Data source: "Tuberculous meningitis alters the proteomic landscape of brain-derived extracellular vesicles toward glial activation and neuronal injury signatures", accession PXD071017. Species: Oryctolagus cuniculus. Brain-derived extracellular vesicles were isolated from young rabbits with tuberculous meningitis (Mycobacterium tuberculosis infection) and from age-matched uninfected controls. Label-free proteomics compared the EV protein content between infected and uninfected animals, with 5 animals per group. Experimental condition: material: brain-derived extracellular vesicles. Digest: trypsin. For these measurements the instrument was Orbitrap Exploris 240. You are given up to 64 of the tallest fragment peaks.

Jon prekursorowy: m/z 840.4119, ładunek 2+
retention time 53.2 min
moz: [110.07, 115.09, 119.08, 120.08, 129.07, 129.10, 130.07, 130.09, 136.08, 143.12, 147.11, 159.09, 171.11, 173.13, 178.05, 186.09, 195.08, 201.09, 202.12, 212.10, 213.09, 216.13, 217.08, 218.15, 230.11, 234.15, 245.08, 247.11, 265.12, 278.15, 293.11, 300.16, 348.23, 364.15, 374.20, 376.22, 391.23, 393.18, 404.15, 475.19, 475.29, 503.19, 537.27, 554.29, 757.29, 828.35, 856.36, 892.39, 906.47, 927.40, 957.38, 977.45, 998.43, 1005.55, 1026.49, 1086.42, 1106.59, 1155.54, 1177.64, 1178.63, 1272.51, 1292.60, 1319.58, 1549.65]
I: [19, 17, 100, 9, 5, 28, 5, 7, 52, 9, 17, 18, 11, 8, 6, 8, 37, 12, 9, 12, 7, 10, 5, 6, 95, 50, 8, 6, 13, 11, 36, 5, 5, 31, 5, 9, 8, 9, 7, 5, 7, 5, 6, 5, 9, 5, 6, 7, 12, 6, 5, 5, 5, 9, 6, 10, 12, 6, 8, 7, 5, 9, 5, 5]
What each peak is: 129.10 is y1-H2O, 130.09 is y1-NH3, 147.11 is y1, 218.15 is y2, 376.22 is y4, 475.29 is y5, 503.19 is b6, 906.47 is y9, 1005.55 is y10, 1106.59 is y11, 1177.64 is y12
Matches:
* ADMGGAATVC(cam)SAIVSAAK (0.90)
Mods: carbamidomethylation on C10 | Calculated monoisotopic mass: 1678.8018 Da | Mass error: +4.4 ppm | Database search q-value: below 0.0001 | Protein's organism: Oryctolagus cuniculus | Precursor neutral mass: 1678.809 Da | Order taken from the database: A1-A6, C10-I13, S15-A16